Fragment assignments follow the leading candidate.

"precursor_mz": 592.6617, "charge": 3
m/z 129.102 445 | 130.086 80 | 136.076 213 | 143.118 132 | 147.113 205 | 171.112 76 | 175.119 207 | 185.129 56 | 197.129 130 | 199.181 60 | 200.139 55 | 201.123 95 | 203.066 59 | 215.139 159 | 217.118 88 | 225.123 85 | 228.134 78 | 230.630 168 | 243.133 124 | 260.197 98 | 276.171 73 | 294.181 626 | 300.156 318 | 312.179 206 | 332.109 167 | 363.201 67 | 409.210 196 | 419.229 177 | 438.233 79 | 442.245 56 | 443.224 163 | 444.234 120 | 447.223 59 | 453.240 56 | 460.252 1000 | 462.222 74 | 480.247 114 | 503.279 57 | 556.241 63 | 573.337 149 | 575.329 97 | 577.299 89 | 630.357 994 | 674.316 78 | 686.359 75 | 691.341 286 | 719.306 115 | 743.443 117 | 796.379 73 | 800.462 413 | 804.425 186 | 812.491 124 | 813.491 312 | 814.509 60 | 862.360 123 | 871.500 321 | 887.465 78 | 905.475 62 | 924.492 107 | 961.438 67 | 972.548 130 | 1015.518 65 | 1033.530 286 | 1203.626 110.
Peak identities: {"y1": 175.119, "y3": 363.201, "y4": 460.252, "y4^2+": 230.630, "y5": 573.337, "y6": 630.357, "y7": 743.443, "y8": 800.462, "y9": 871.500, "y10": 972.548, "b5": 577.299, "b6": 691.341, "b7": 804.425, "b8": 905.475, "b8^2+": 453.240, "b10": 1033.530, "b12": 1203.626, "y4-18": 442.245, "y4-17": 443.224, "b6-17": 674.316, "b8-18": 887.465, "b8-18^2+": 444.234, "b9-17^2+": 480.247, "b10-18": 1015.518, "GI-28 internal": 143.118, "GI internal": 171.112, "IT-18 internal": 197.129, "NI-28 internal": 200.139, "IT internal": 215.139, "NI internal": 228.134, "immonium Y": 136.076}
Peptide call: KVEGYNITAGIGIPTSR, probability 0.99
Modified residues: none | Formula: C78H130N22O25 | Calculated mass: 1774.9577 Da | Share of listed intensity explained: 57% | Bonds covered: 11 of 16 | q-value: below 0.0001 | Observed mass: 1774.963 Da | Residues whose order the peaks leave open: K1-Y5, T15-S16

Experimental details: The sample material stems from Maribacter sp. MAR_2009_72. Sample conditions: strain: MAR_2009_72 (DSM 29384); material: cells; medium: HaHa_100V with 0.3 g/L casamino acids; treatment: galactose; dose: 2 g/L; time: harvest at OD600 0.25. Proteins were cut into peptides with trypsin. Setup: Q Exactive HF, HCD.